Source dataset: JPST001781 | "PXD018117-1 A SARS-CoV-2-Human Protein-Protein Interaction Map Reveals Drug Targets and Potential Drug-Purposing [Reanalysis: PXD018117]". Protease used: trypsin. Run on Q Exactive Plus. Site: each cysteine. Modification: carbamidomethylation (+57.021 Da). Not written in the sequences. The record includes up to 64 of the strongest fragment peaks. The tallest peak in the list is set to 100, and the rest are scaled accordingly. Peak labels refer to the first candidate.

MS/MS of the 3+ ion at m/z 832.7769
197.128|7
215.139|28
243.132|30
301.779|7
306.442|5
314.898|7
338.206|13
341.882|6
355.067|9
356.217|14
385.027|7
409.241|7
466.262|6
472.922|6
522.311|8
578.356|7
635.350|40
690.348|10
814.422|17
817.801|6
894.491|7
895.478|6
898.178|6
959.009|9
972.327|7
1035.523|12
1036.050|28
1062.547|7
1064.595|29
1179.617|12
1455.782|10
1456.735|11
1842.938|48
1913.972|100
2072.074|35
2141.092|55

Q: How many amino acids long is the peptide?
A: 23 residues.

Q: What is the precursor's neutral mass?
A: 2495.309 Da, obtained as 3 × (m/z − 1.00728).

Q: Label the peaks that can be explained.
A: 635.350 [y5], 894.491 [y7 +MK], 1064.595 [y9 +GL], 1179.617 [y10 +D], 1455.782 [y12 +YL], 814.422 [y14^2 +TA], 1842.938 [y16 +TN], 1913.972 [y17 +A], 1035.523 [y19^2 +GV], 2141.092 [y20 +A], 243.132 [b2 +EL], 356.217 [b3 +L], 1062.547 [y20-17^2], 338.206 [b3-18], 409.241 [b4-18], 466.262 [b5-18], 215.139 [a2]

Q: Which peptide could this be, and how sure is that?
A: ELLAGVATNTAYLDGLMKPYLSR
Confidence in the match: 0.99

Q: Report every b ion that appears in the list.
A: b2 and b3.

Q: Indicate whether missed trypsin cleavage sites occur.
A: There are none.

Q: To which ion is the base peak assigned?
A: The ion at m/z 1913.972 is y17, corresponding to the last 17 residues (ATNTAYLDGLMKPYLSR), charge 1+.